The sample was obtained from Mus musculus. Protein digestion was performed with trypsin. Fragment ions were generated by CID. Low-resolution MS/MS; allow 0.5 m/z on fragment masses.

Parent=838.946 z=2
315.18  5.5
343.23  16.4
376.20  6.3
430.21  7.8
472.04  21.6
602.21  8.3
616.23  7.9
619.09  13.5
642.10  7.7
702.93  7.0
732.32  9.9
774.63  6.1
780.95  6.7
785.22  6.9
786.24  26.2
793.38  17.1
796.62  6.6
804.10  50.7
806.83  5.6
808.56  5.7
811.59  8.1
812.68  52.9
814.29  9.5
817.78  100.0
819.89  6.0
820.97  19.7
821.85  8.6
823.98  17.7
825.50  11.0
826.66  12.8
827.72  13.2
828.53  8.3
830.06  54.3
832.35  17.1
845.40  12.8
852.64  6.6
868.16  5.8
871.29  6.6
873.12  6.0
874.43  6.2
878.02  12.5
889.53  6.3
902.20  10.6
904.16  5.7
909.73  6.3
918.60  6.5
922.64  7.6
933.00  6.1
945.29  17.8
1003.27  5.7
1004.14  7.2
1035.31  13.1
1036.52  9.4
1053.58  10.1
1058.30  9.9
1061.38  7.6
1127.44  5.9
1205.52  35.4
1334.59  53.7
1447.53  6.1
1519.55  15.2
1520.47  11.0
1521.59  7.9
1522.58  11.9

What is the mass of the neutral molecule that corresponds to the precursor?
1675.877 Da. Working: subtract the proton mass 1.00728 from the m/z, then multiply by 2.

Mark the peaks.
315.18 is a1, 343.23 is b1, 602.21 is y6-NH3, 616.23 is b4, 619.09 is y6, 732.32 is y7, 814.29 is b6-H2O, 830.06 is p-H2O++, 832.35 is b6, 845.40 is y8, 945.29 is b7, 1061.38 is y10, 1205.52 is y12, 1334.59 is y13

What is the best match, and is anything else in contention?
(+229.16)-LEGSSEIIC(+57.02)LGGGR, 99%

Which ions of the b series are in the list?
b1, b4, b6 and b7.

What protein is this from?
CUB and sushi domain-containing protein 3 (Csmd3, Q80T79), residues 1214 to 1227.

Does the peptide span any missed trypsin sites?
The peptide contains none.

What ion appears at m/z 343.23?
The ion observed at m/z 343.23 is b1. It represents the first residue (L), charge 1+.